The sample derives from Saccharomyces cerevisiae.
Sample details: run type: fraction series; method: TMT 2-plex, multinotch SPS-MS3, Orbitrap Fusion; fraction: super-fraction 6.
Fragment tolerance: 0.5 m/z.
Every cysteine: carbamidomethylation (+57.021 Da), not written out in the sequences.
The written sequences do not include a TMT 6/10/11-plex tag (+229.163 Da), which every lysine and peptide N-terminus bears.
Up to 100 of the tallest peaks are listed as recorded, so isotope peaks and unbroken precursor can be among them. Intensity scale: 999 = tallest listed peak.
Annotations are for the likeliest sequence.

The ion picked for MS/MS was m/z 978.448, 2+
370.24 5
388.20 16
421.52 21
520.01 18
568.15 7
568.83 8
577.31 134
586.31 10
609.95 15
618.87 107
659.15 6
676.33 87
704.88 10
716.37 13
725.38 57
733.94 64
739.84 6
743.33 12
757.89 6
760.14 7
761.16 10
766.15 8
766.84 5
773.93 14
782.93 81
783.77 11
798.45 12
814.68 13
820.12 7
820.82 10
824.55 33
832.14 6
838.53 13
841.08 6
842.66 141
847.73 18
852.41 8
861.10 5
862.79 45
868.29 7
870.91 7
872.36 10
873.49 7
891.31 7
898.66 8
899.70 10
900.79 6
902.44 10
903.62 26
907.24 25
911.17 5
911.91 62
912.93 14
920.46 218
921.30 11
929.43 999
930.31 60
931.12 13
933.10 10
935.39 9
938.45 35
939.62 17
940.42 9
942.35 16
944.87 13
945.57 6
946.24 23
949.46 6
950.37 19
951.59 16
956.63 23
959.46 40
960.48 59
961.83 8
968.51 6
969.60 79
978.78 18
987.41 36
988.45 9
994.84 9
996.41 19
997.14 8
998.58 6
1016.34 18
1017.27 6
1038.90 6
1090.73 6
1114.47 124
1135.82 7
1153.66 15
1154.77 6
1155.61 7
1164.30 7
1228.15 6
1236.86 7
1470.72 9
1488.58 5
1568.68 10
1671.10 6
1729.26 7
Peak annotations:
mz,ion
1114.47,y9+
842.66,b4+
577.31,b7++
725.38,b9++
782.93,b10++
824.55,b4-H2O+
618.87,b8-H3PO4++
676.33,b9-H3PO4++
733.94,b10-H3PO4++
862.79,b12-H3PO4++
929.43,parent-H3PO4++
969.60,parent-H2O++
Possible sequences:
1. GTPKPVDT[Phospho]DDEED 0.99
Modifications: phosphorylation on T8
Molecular formula: C73[13C]8H129N16[15N]2O35P
Theoretical neutral mass: 1954.8814 Da
Protein match: [NU+] prion formation protein 1 (NEW1, Q08972)
Residues: 1184-1196
Species: Saccharomyces cerevisiae